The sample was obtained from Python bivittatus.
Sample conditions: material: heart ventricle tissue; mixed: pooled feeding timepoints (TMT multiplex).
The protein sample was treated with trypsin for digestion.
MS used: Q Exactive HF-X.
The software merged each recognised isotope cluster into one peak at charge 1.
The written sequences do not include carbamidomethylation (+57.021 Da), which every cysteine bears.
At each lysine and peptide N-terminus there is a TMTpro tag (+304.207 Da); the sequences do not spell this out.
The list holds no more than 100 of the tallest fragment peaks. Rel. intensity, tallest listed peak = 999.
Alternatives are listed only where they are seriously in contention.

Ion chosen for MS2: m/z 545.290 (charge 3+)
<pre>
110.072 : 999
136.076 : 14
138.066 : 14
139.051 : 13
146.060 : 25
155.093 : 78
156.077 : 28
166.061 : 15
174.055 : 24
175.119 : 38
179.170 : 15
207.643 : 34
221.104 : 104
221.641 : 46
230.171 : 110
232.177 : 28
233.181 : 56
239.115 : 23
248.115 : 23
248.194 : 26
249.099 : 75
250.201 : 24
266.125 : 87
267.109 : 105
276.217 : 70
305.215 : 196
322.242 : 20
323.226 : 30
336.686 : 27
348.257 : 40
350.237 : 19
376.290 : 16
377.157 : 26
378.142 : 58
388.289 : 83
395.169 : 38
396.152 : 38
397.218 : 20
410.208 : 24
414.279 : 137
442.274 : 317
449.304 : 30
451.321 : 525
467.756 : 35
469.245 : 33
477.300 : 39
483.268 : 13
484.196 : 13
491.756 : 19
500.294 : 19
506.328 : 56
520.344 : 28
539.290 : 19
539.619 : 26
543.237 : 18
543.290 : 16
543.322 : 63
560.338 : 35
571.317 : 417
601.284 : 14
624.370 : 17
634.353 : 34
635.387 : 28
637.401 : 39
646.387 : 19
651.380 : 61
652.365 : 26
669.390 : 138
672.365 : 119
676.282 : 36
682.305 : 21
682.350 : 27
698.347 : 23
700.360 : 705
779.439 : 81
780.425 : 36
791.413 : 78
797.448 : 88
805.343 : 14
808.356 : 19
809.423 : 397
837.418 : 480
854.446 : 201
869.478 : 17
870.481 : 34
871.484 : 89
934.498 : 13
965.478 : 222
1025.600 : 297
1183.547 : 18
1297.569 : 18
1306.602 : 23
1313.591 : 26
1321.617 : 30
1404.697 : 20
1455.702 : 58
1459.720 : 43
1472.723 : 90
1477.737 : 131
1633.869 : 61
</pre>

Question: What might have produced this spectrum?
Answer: HEEHQW(diox)K (probable, 90%)

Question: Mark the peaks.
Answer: [(110.072, "imm. H"), (221.641, "b1++"), (239.115, "int. EH-CO"), (249.099, "int. EH-H2O"), (266.125, "int. HQ"), (267.109, "int. EH"), (305.215, "cleaved tag"), (377.157, "int. EHQ-H2O"), (378.142, "int. EEH-H2O"), (395.169, "int. EHQ"), (396.152, "int. EEH"), (410.208, "b4-H2O++"), (414.279, "a1"), (442.274, "b1"), (451.321, "y1"), (467.756, "y4++"), (484.196, "int. HQW(diox)"), (539.290, "precursor-H2O+++"), (539.619, "precursor-NH3+++"), (543.322, "a2"), (571.317, "b2"), (651.380, "y2-H2O"), (652.365, "y2-NH3"), (669.390, "y2"), (672.365, "a3"), (682.350, "b3-H2O"), (700.360, "b3"), (779.439, "y3-H2O"), (780.425, "y3-NH3"), (797.448, "y3"), (809.423, "a4"), (837.418, "b4"), (965.478, "b5"), (1183.547, "b6"), (1633.869, "precursor")]

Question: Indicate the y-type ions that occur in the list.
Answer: y1, y2, y3 and y4.

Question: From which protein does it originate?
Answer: NADH dehydrogenase [ubiquinone] 1 beta subcomplex subunit 7 (NDUFB7, A0A9F2W920), residues 83 to 89.

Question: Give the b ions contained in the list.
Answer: b1, b2, b3, b4, b5 and b6.